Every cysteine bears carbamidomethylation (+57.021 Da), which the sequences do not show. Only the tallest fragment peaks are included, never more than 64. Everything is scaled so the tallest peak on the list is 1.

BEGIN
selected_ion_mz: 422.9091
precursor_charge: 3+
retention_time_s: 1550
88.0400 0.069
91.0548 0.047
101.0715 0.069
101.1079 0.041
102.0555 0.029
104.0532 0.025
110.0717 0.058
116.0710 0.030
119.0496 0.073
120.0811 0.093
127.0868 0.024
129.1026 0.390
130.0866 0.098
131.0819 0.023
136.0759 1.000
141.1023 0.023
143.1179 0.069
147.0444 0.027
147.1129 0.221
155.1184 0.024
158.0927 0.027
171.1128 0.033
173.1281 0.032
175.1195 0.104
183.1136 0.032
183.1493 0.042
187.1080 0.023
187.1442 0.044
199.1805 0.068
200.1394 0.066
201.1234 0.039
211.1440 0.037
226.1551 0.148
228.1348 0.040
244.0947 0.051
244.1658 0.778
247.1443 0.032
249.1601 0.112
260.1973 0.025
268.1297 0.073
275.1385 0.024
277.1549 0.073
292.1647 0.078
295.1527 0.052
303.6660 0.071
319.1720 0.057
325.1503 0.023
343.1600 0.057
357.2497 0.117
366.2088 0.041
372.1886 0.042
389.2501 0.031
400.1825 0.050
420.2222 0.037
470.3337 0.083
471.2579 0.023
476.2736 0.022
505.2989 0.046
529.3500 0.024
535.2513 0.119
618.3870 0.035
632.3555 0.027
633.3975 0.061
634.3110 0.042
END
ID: YKQDVYLLPK (confidence 0.99)
Chemical formula: C61H95N13O16 | Mass error: +2.8 ppm | Explained intensity: 70% | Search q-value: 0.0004 | Precursor neutral mass: 1265.705 Da | Order not fixed by the main ion series: Y1-K2
Ion assignments: 147.1129 = y1, 244.1658 = y2, 357.2497 = y3, 470.3337 = y4, 633.3975 = y5, 292.1647 = b2, 420.2222 = b3, 535.2513 = b4, 268.1297 = b4++, 129.1026 = y1-H2O, 130.0866 = y1-NH3, 226.1551 = y2-H2O, 275.1385 = b2-NH3, 183.1493 = internal-LP-CO, 211.1440 = internal-LP, 244.0947 = internal-QD, 249.1601 = internal-YL-CO, 277.1549 = internal-YL, 343.1600 = internal-QDV, 372.1886 = internal-KQD, 471.2579 = internal-KQDV, 88.0400 = immonium D, 101.0715 = immonium Q, 101.1079 = immonium K, 136.0759 = immonium Y

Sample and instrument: This one is from Mus musculus. Sample details: strain: GAN-KP gastric cancer cells; material: extracellular vesicles from conditioned medium. Enzyme used for proteolysis: trypsin. Data were collected on Q Exactive.